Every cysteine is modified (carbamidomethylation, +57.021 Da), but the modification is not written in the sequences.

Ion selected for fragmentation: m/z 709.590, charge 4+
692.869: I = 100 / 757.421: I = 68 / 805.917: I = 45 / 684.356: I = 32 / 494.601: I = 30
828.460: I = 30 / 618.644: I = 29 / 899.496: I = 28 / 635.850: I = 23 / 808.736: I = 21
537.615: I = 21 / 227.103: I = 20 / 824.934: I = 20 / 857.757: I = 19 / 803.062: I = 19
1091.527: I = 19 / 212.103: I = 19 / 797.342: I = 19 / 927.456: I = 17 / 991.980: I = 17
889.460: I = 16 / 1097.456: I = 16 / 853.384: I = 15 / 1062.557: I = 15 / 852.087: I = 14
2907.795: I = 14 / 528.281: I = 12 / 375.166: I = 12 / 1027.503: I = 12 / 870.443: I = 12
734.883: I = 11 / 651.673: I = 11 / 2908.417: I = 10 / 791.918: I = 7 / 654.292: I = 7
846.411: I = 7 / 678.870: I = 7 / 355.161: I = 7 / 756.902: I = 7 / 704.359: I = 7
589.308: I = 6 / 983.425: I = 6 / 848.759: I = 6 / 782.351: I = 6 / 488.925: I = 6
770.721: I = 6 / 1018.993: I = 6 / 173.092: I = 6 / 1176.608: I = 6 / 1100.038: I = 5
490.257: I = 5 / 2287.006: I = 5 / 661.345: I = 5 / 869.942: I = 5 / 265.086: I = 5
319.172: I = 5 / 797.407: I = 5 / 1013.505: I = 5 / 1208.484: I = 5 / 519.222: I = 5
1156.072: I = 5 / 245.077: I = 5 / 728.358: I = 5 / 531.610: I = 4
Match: (+42.01)-SLRNRLSKSGENPEQDEAQKNFMD
Estimated probability: 70%
Competing matches: SLRNRLSK(+42.01)SGENPEQDEAQKNFMD (confidence 25%)
Same sequence; the site is what is uncertain.
Source protein: Sterol O-acyltransferase 1 (Soat1, Q61263)
Protein positions: 2-25
Peaks accounted for for the leading candidate:
  212.103 int. NP
  227.103 int. PE
  245.077 int. DE
  265.086 y2
  355.161 int. PEQ
  494.601 b13^3
  537.615 b14^3
  618.644 b16^3
  635.850 b11^2
  654.292 y5
  684.356 b12-NH3^2
  692.869 b12^2
  770.721 b20^3
  782.351 y6
  797.407 b14-NH3^2
  805.917 b14^2
  808.736 b21^3
  853.384 y7
  857.757 b22^3
  869.942 b15^2
  927.456 b16^2
  991.980 b17^2
  1018.993 b18-NH3^2
  1027.503 b18^2
  1091.527 b19^2
  1097.456 y9
  1208.484 y10-NH3

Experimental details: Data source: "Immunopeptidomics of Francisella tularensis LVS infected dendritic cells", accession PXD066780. Proteolytic digestion was not part of the sample preparation. Recorded on Q Exactive.